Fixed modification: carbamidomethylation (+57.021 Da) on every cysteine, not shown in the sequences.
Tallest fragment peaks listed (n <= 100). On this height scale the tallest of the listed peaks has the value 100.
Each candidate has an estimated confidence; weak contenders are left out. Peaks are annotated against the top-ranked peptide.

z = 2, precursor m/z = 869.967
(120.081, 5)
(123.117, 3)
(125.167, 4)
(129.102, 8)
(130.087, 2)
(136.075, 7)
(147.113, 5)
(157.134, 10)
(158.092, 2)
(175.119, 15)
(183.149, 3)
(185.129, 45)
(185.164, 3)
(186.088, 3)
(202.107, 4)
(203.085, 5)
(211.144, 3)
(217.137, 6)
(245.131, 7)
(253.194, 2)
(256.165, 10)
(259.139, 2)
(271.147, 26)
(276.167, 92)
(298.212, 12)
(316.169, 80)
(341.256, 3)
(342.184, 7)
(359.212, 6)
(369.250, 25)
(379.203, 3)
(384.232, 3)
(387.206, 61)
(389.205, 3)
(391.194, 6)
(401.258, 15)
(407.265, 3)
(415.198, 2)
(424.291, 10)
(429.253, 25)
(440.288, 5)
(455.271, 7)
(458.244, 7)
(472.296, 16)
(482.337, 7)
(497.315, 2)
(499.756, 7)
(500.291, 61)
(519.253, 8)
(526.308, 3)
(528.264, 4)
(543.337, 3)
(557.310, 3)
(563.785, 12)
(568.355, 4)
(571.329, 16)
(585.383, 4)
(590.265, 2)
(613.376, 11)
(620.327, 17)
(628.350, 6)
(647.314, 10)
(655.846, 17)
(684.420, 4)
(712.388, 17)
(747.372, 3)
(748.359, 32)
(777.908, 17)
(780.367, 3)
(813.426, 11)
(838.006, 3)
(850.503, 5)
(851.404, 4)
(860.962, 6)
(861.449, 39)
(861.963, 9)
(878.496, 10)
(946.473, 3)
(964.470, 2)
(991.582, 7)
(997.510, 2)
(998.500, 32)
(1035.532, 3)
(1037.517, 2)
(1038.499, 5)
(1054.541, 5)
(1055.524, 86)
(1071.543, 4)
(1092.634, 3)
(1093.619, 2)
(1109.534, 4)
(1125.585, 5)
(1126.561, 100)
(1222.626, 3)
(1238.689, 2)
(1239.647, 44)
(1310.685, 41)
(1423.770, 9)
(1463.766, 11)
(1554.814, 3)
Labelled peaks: y(1) +R = 175.119, y(2) +T = 276.167, y(3) +N(deam) = 391.194, y(4) +Q = 519.253, y(5) +Q = 647.314, y(6) +T = 748.359, y(7) +L = 861.449, y(8) +H = 998.500, y(8)^2+ = 499.756, y(9) +G = 1055.524, y(9)^2+ = 528.264, y(10) +A = 1126.561, y(10)^2+ = 563.785, y(11) +I = 1239.647, y(11)^2+ = 620.327, y(12) +A = 1310.685, y(12)^2+ = 655.846, y(13) +L = 1423.770, y(13)^2+ = 712.388, y(14) +M = 1554.814, y(14)^2+ = 777.908, y(15)^2+ +A = 813.426, b(2) +IA = 185.129, b(3) +M = 316.169, b(4) +L = 429.253, b(5) +A = 500.291, b(6) +I = 613.376, b(9) +AGH = 878.496, b(10) +L = 991.582, b(11) +T = 1092.634, b(14) +QQN(deam) = 1463.766, y(1)-NH3 = 158.092, y(2)-NH3 = 259.139, y(9)-H2O = 1037.517, y(9)-NH3 = 1038.499, y(10)-NH3 = 1109.534, y(11)-NH3 = 1222.626, a(2) = 157.134, a(4) = 401.258, a(5) = 472.296, a(6) = 585.383, a(9) = 850.503, parent-H2O^2+ = 860.962, int AM = 203.085, int ML-CO = 217.137, int ML = 245.131, int AIA = 256.165, int LAI = 298.212, int LAIA = 369.250, int AMLA = 387.206
Candidates:
* IAMLAIAGHLTQQN(deam)TR: almost certain
Theoretical neutral mass: 1737.9196 Da
Explained intensity: 82%
Bonds covered: 15 of 15
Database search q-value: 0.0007
Neutral mass: 1737.919 Da

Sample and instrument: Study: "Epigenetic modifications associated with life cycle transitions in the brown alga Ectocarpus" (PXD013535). Sample source (organism): Ectocarpus siliculosus. Recorded for this sample: strain: Ec32; material: histones from isolated nuclei; extract: acid-extracted histones, SDS-PAGE gel band, protease digest. Cleavage enzyme: trypsin. Peptides were fragmented with HCD and the spectra were recorded on Q Exactive HF-X.